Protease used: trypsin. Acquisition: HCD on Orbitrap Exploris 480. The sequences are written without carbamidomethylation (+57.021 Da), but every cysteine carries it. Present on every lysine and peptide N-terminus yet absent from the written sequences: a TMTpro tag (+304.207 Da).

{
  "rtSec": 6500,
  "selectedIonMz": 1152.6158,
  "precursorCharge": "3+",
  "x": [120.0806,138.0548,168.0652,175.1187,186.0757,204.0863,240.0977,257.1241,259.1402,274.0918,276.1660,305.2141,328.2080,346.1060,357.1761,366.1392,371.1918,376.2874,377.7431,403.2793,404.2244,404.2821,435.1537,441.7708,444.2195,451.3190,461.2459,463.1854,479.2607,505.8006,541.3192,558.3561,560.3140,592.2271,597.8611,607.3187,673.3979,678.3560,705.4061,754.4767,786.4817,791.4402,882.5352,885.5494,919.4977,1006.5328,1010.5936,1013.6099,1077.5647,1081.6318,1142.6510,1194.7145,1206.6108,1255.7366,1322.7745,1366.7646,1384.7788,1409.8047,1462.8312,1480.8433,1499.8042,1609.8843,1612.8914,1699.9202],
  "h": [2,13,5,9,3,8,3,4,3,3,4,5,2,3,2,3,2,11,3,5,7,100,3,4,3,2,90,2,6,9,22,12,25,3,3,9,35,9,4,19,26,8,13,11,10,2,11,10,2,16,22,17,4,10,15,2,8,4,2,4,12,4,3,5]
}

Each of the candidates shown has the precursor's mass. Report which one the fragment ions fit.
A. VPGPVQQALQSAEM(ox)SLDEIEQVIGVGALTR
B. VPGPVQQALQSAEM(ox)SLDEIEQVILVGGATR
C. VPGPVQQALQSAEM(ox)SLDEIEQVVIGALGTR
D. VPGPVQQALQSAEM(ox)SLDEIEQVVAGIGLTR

Option: B; peptide: VPGPVQQALQSAEM(ox)SLDEIEQVILVGGATR.

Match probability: 99%
Peak annotations: y1 175.12; y2 276.17; y4 404.22; y5 461.25; y6 560.31; y7 673.40; y8 786.48; y9 885.55; y10 1013.61; y11 1142.65; y12 1255.74; y13 1384.78; y14 1499.80; y15 1612.89; y16 1699.92; b1 404.28; b3 558.36; b5 754.48; b6 882.54; b7 1010.59; b8 1081.63; b9 1194.71; b10 1322.77; b11 1409.80; b12 1480.84; b13 1609.88; y2-NH3 259.14; y5-NH3 444.22; y13-H2O 1366.76; b12-H2O 1462.83; a1 376.29; internal-QQ 257.12; internal-EQV 357.18; internal-IEQ 371.19; internal-SAEM(ox) 435.15; internal-M(ox)SLD 463.19; internal-PGPVQ 479.26; internal-PGPVQQ 607.32; whole tag 305.21